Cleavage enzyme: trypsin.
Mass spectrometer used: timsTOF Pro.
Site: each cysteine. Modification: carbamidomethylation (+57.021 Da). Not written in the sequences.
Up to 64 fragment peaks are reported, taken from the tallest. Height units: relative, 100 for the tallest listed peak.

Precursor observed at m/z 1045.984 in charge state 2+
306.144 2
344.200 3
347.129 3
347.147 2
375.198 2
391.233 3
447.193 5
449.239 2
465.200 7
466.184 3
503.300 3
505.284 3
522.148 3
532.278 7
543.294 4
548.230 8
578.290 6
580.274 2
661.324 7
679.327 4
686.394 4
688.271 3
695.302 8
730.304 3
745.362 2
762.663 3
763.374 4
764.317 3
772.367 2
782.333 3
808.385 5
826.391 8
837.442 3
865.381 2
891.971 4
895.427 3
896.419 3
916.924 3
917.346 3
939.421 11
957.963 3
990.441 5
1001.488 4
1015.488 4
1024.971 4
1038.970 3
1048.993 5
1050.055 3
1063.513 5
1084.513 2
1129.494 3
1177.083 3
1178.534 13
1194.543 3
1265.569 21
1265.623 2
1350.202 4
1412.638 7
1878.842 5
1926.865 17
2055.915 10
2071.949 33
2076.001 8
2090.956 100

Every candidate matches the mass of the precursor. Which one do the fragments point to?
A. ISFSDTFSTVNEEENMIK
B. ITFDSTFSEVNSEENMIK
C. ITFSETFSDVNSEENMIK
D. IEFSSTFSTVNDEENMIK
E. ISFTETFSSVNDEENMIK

Choice C, ITFSETFSDVNSEENMIK. How many b and y ions match? 3 for A, 5 for B, 12 for C, 3 for D and 10 for E.

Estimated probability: 0.99
Ions assigned: 391.233 y3+ +MIK, 505.284 y4+ +N, 763.374 y6+ +EE, 1063.513 y9+ +VNS, 1178.534 y10+ +D, 1265.569 y11+ +S, 1412.638 y12+ +F, 865.381 y15++ +SET, 449.239 b4+, 578.290 b5+ +E, 679.327 b6+ +T, 826.391 b7+ +F, 745.362 y6-H2O+, 344.200 b3-H2O+, 661.324 b6-H2O+, 808.385 b7-H2O+, 895.427 b8-H2O+, 1926.865 b17-H2O+, 2090.956 prec+, 465.200 internal-TFSE